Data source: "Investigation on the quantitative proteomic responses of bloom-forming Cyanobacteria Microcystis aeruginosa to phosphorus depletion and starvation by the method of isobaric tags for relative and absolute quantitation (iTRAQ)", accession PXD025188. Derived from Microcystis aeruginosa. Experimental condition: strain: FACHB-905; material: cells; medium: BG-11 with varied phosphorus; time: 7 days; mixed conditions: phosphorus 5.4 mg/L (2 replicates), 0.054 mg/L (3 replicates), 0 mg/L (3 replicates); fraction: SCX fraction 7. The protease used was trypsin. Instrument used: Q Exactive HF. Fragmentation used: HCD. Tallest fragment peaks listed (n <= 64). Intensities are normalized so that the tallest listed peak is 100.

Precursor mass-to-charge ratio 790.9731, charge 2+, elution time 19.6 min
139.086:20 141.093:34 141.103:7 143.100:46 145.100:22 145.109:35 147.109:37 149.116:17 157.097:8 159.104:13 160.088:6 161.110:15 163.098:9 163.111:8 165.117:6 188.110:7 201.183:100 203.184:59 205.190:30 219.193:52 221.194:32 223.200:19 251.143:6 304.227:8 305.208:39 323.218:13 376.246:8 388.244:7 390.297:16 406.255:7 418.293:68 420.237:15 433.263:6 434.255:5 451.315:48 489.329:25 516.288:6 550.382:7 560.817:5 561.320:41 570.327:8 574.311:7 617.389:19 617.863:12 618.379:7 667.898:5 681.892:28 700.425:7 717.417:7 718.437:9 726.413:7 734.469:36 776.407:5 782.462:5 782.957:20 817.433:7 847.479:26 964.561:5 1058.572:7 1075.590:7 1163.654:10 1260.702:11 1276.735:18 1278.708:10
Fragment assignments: 390.297 a1+ | 418.293 b1+ | 451.315 y1+ | 489.329 b2+ | 550.382 y2+ | 617.389 b3+ | 700.425 b4-H2O+ | 718.437 b4+ | 734.469 y4+ | 782.462 parent-NH3++ | 847.479 b5+ | 964.561 y6+ | 1075.590 y7-NH3+ | 1163.654 y8+
Leading candidate: [+304.2054]-LAQTEPSVK[+304.2054] (prob. 99%)
Modifications: an iTRAQ 8-plex tag on the N-terminus and an iTRAQ 8-plex tag on K9; Molecular formula: C56[13C]14H121N17[15N]2O21; Matched intensity: 24%; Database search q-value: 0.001; Protein match: Band 7 domain-containing protein (MAE_36860, B0JNS8); Measured neutral mass: 1579.932 Da; Residues the ladder does not order: P6-S7